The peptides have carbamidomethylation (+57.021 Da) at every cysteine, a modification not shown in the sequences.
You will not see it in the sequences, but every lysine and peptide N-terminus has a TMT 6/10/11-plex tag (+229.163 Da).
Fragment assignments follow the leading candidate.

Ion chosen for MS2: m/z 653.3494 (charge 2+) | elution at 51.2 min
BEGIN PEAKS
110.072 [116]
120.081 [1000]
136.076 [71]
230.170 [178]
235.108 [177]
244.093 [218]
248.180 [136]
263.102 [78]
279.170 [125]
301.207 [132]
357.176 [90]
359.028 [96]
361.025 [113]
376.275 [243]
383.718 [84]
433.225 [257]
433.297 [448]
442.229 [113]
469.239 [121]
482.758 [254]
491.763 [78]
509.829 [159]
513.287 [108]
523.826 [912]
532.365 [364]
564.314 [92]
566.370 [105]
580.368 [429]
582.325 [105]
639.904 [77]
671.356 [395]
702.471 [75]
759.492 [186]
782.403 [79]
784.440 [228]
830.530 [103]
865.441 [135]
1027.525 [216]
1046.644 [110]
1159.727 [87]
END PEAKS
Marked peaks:
m/z 279.170: y2 +FL
m/z 301.207: b1 +A
m/z 513.287: b3 +PD
m/z 671.356: b5 +GT
m/z 784.440: b6 +L
m/z 1027.525: b8 +QD
m/z 357.176: internal LQD
m/z 120.081: Imm-F
m/z 230.170: intact tag
Plausible peptides:
* APDGTLQDFL (prob. 99%)
Modified residues: only the fixed ones; Theoretical neutral mass: 1304.6815 Da; Mass error: +2.1 ppm; Bond coverage: 5 of 9; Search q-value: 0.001; Species: Oceanidesulfovibrio marinus; Order not shown by the fragments: P2-D3, G4-T5, Q7-D8, F9-L10

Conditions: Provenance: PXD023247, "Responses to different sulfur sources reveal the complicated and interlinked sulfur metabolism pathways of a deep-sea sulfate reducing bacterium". Sample origin: Oceanidesulfovibrio marinus. Sample conditions: run type: fraction series; strain: CS1; material: cells. Digestion: trypsin. Run on Q Exactive Plus, fragmented with HCD.